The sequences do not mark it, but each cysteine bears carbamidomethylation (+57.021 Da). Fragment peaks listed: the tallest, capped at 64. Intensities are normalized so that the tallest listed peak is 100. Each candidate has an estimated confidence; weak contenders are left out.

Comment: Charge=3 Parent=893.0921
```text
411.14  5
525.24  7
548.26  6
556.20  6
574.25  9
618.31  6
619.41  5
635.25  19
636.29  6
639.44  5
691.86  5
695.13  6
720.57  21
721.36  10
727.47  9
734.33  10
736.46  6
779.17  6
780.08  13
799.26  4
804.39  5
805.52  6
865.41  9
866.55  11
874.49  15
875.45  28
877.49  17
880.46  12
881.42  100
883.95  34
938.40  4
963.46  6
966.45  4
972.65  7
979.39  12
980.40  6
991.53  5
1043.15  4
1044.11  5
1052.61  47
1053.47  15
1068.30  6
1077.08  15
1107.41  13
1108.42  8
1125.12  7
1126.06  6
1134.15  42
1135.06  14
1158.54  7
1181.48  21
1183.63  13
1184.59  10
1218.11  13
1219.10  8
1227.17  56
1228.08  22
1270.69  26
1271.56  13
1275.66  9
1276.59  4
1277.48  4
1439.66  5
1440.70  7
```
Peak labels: y21++ = 1227.17, y18++ = 1052.61, y19++ or b20++ = 1134.15, y22++ = 1270.69, y5 = 635.25, y9 = 1107.41, y21-H2O++ = 1218.11, y20++ = 1183.63, y15-H2O++ = 880.46, y8 = 979.39, y6 = 734.33, b13-H2O++ = 727.47, b5 = 574.25, y7 = 865.41, y9 isotope = 1108.42, b17++ = 972.65, b10 = 1158.54, b13++ = 736.46, b5-H2O = 556.20, y5-NH3 = 618.31, b17-H2O++ = 963.46, y4 = 548.26, y8 isotope = 980.40, b12-H2O++ = 691.86, y11++ = 639.44
Candidate: HSSVYPTQEELEAVQNMVSHTER(+6.02) 0.99
Formula: C106[13C]6H175N33O41S
Monoisotopic mass: 2676.2545 Da
Precursor error: -0.0 ppm
Measured neutral mass: 2676.254 Da

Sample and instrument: Source organism: Homo sapiens. Experimental condition: strain: 293T; material: cell lysate; extract: streptavidin affinity purification. The sample was digested using trypsin. Data acquired on LTQ Orbitrap Velos. Fragment m/z values are accurate only to about 0.5.